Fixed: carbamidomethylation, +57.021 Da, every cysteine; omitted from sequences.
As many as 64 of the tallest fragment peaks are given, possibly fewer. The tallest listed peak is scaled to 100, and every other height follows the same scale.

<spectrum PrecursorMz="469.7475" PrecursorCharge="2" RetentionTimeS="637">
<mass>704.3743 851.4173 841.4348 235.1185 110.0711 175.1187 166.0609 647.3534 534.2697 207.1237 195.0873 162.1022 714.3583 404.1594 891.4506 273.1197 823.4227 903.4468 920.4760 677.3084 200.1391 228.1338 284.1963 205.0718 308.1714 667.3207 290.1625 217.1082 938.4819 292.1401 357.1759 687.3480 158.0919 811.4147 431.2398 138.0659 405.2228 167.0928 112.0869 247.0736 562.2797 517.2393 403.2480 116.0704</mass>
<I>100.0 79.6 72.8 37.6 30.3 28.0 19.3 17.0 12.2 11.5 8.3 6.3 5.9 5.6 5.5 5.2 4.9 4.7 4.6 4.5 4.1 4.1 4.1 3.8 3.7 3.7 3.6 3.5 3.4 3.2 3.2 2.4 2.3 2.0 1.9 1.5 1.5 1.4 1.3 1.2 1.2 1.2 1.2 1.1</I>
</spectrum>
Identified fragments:
* 175.1187 = y1 +R
* 647.3534 = y4 +RCR
* 704.3743 = y5 +G
* 841.4348 = y6 +H
* 235.1185 = b2 +PH
* 292.1401 = b3 +G
* 158.0919 = y1-NH3
* 687.3480 = y5-NH3
* 217.1082 = b2-H2O
* 207.1237 = a2
* 938.4819 = parent
* 167.0928 = internal HG-CO
* 195.0873 = internal HG
* 110.0711 = imm H
* 112.0869 = imm R-NH3
Best hit: PHGRCRR
Reliability: possible, 40%
Close rivals: HPGRCRR - unlikely, 25%
The peaks leave doubt about the order of one residue pair.

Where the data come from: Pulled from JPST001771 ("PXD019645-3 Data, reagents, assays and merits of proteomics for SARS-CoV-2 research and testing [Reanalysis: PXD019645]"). Sample conditions: material: cells. The protease here was trypsin. Acquisition was done on Orbitrap Fusion Lumos.